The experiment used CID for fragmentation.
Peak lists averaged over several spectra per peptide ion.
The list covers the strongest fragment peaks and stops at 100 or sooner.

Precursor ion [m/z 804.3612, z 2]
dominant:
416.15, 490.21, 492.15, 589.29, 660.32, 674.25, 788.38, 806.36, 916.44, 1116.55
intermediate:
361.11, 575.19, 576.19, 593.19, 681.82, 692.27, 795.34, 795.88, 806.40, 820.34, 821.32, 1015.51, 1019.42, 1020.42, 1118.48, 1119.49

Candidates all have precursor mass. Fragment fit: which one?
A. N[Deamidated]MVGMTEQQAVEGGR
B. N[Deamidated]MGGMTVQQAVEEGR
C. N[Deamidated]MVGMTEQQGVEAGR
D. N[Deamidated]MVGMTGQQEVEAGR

Option B: N[Deamidated]MGGMTVQQAVEEGR. Matching b and y ions: 1 for A, 14 for B, 1 for C and 5 for D.

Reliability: 99%
Assignments: 490.21 (y4) | 589.29 (y5 +V) | 660.32 (y6 +A) | 788.38 (y7 +Q) | 916.44 (y8 +Q) | 1015.51 (y9 +V) | 1116.55 (y10 +T) | 361.11 (b4) | 492.15 (b5 +M) | 593.19 (b6 +T) | 692.27 (b7 +V) | 820.34 (b8 +Q) | 1019.42 (b10 +QA) | 1118.48 (b11 +V) | 575.19 (b6-H2O) | 674.25 (b7-H2O) | 795.34 (parent-H2O^2) | 1020.42 (b10+i)